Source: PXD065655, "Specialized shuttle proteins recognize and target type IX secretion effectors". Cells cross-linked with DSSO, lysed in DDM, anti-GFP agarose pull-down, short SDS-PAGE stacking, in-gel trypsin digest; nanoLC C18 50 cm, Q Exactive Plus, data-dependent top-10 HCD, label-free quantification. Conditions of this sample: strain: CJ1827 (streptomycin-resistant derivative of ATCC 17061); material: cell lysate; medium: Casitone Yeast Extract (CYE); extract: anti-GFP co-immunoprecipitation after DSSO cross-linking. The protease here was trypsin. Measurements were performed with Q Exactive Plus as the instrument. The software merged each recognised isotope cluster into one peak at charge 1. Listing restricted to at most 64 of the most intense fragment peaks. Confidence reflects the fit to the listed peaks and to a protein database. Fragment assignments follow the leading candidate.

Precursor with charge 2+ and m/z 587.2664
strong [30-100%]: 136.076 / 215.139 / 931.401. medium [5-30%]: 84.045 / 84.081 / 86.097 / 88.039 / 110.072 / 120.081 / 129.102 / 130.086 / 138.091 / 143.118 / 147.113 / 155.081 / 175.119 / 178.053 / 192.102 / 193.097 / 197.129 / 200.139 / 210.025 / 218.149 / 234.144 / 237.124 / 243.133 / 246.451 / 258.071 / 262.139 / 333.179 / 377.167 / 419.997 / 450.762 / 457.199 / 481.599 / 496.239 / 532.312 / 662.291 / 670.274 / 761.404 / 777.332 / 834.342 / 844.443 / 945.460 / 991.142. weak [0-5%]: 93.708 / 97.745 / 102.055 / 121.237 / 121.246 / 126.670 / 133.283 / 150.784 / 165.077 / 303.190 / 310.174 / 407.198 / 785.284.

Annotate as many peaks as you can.
- 147.11: y1 +K
- 262.14: y2 +D
- 377.17: y3 +D
- 662.29: y6 +GID
- 777.33: y7 +N(+0.98)
- 834.34: y8 +G
- 931.40: y9 +P
- 243.13: b2 +EI
- 129.10: y1-H2O
- 130.09: y1-NH3
- 457.20: y9-H2O++
- 102.06: a1
- 215.14: a2
- 155.08: internal PG
- 84.05: imm. E-H2O
- 84.08: imm. K-NH3
- 86.10: imm. L/I
- 88.04: imm. D

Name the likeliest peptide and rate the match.
EIPGN(+0.98)GIDDDK (0.98)

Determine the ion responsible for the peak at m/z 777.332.
The signal at m/z 777.332 corresponds to y7, namely the last 7 residues (NGIDDDK), charge 1+.

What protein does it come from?
Subtilase family protein (SAMN05444388_101751, A0A1M5H8U8), residues 112 to 122; number of other genes with the same peptide: 1.